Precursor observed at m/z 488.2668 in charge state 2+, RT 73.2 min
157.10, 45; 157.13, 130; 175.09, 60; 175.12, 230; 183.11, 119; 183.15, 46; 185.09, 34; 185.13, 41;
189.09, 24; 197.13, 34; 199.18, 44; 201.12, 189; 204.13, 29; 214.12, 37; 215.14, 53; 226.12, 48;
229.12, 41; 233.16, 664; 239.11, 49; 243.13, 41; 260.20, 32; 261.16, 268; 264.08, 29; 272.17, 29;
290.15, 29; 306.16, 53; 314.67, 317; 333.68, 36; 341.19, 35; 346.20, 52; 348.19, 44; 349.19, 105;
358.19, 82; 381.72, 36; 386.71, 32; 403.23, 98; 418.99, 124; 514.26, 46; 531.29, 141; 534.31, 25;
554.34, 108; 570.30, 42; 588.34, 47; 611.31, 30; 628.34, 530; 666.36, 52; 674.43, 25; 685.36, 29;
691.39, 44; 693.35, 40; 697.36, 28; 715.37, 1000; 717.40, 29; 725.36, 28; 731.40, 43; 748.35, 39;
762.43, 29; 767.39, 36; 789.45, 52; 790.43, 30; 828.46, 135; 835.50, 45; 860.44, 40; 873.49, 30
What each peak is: 175.12 = y1, 290.15 = y2, 403.23 = y3, 531.29 = y4, 628.34 = y5, 314.67 = y5 2+, 715.37 = y6, 358.19 = y6 2+, 828.46 = y7, 261.16 = b2, 348.19 = b3, 514.26 = y4-NH3, 611.31 = y5-NH3, 306.16 = y5-NH3 2+, 697.36 = y6-H2O, 349.19 = y6-H2O 2+, 233.16 = a2, 157.10 = internal SP-CO, 183.11 = internal LS-H2O, 185.09 = internal SP, 201.12 = internal LS, 226.12 = internal PQ, 229.12 = internal ID
Assignment: FLSPQIDR
How sure: 0.99
Share of listed intensity explained: 70%; Backbone bonds with an ion: 7 of 7; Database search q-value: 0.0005; From protein: ATP synthase subunit delta (atpH, O67527); Position in protein: 50-57

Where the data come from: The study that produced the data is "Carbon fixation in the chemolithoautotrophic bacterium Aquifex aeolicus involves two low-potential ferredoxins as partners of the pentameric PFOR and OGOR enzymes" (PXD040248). The sample was sourced from Aquifex aeolicus. Protein digestion was performed with trypsin. Instrument: Q Exactive, HCD.